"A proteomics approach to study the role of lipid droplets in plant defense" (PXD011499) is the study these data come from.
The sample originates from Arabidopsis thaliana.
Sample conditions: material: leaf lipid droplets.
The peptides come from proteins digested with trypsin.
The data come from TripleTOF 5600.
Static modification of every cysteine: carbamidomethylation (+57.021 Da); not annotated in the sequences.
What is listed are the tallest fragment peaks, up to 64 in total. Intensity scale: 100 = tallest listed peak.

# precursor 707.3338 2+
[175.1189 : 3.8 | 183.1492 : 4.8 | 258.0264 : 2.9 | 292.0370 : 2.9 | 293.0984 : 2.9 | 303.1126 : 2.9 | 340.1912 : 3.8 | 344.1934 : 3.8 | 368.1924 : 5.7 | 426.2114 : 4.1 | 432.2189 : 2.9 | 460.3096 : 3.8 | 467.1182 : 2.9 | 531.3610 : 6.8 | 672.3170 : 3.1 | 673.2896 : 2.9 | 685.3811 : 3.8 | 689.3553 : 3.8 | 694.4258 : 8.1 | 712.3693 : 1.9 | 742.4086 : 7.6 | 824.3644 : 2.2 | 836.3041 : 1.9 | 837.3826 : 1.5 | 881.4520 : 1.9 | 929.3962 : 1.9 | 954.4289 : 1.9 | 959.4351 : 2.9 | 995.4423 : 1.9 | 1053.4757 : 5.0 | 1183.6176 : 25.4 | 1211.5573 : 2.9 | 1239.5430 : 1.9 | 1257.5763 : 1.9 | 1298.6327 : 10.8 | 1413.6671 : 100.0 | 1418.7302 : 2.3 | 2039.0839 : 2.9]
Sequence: DDGGGNRGPGVAWR (highly likely, 90%)
Chemical formula: C58H88N22O20
Calculated mass: 1412.6545 Da
Precursor mass error: -1.0 ppm
Share of listed intensity explained: 63%
Cleavages seen: 6 of 13
Order not fixed by the main ion series: G3-R7, P9-A12
Peak assignments: 175.1189 y1; 685.3811 y6; 742.4086 y7; 1053.4757 b12; 1183.6176 y12; 1211.5573 a13; 1239.5430 b13; 1298.6327 y13; 1413.6671 p